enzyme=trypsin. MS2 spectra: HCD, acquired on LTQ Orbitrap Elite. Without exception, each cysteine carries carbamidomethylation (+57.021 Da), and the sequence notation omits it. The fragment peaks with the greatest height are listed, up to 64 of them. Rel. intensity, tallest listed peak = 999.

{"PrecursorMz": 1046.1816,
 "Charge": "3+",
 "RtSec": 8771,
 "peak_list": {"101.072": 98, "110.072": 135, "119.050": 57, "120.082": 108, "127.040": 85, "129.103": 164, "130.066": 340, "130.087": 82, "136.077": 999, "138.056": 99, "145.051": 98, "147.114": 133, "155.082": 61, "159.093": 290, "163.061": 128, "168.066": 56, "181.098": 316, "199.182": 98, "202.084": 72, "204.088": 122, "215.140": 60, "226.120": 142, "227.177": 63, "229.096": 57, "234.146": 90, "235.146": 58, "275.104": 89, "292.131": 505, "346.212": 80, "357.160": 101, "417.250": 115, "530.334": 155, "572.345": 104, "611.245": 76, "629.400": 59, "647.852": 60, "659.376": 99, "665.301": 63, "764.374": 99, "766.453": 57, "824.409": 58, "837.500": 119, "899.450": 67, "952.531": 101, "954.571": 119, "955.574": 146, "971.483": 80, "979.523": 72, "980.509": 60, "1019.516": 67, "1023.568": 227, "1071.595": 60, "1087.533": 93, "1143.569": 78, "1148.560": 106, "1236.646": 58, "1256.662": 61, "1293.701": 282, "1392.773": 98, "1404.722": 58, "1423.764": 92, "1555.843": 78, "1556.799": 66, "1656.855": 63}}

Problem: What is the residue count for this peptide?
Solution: Residues: 28.

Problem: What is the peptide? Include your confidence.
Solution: YQLGDNNNLFDWTYVGNVADAHVLAAQK
Confidence: 0.99

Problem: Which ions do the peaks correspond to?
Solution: 147.114 = y1 | 346.212 = y3 | 417.250 = y4 | 530.334 = y5 | 629.400 = y6 | 766.453 = y7 | 837.500 = y8 | 952.531 = y9 | 1023.568 = y10 | 1293.701 = y13 | 1392.773 = y14 | 1555.843 = y15 | 292.131 = b2 | 129.103 = y1-H2O | 130.087 = y1-NH3 | 275.104 = b2-NH3 | 229.096 = internal NN | 101.072 = Imm-Q | 110.072 = Imm-H | 120.082 = Imm-F | 136.077 = Imm-Y | 159.093 = Imm-W